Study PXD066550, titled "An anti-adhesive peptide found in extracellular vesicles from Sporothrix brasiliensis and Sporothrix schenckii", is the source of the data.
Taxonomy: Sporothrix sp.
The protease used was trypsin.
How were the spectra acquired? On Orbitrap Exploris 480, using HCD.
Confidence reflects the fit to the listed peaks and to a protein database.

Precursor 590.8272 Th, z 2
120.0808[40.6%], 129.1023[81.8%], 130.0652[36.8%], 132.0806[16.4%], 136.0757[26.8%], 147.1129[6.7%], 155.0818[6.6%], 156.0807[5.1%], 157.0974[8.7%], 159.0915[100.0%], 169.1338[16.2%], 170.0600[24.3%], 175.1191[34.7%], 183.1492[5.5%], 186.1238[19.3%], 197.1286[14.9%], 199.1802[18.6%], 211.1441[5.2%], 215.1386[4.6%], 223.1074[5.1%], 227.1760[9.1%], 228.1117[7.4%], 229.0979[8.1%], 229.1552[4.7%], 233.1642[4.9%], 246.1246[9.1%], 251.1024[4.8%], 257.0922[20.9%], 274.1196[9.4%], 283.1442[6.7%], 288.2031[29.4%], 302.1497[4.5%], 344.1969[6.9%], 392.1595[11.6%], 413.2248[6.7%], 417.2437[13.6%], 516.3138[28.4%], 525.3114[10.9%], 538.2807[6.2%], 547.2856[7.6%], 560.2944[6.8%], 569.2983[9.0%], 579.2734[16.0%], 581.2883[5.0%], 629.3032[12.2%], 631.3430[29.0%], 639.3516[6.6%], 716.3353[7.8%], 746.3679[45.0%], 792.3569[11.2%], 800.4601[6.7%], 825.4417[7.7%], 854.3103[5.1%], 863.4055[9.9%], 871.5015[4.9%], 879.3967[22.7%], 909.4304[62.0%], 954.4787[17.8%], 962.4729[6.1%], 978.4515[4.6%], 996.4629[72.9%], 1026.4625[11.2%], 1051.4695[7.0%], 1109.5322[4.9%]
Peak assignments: 175.1191 y1 +R; 525.3114 y5; 639.3516 y6 +N; 825.4417 y7 +W; 413.2248 y7^2; 954.4787 y8 +E; 227.1760 b2 +LI; 199.1802 a2; 159.0915 Imm-W
Proposed sequence: LIEWNPVGPR
Reliability: secure, 98%
Molecular formula: C55H85N15O14; Precursor mass error: -0.2 ppm; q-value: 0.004; Precursor neutral mass: 1179.640 Da